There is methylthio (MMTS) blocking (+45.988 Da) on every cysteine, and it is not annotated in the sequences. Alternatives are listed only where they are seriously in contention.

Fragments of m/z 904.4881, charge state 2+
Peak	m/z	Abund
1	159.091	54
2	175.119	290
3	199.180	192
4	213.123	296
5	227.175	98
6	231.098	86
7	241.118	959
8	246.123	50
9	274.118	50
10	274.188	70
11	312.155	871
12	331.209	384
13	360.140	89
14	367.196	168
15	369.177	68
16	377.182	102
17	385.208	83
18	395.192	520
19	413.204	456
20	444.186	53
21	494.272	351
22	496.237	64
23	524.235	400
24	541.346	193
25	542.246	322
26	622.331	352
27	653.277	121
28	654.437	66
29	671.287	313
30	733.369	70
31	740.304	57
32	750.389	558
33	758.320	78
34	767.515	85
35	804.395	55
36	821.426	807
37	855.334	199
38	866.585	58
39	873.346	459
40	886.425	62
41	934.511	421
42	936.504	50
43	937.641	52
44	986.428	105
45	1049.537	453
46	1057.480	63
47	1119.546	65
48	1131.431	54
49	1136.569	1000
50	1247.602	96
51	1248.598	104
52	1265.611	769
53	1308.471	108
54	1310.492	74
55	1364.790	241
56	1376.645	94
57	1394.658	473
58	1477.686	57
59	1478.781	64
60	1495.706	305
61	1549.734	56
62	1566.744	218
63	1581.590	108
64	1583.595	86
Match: NSQNPNSEAVLLPVAVR, probability 0.90
Formula: C77H130N24O26 | Calculated monoisotopic mass: 1806.9588 Da | Mass error: +1.6 ppm | Intensity explained: 7% | Bond coverage: 7 of 16 | Observed mass: 1806.962 Da
Interpreted peaks: [(175.119, "y1"), (274.188, "y2"), (444.186, "b4"), (541.346, "y5"), (654.437, "y6"), (767.515, "y7"), (866.585, "y8"), (1364.790, "y13")]

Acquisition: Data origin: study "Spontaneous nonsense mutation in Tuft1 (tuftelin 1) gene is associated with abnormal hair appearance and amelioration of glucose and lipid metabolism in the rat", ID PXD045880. Origin (species): Rattus norvegicus. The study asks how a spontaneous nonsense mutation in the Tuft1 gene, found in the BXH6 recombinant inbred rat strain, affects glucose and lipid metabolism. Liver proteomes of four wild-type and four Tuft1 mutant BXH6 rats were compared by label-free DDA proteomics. Recorded for this sample: strain: BXH6 recombinant inbred; material: liver; genotype: Tuft1 nonsense mutant. The proteins had been digested by trypsin. The spectra come from Orbitrap Exploris 480, and fragmentation was by HCD.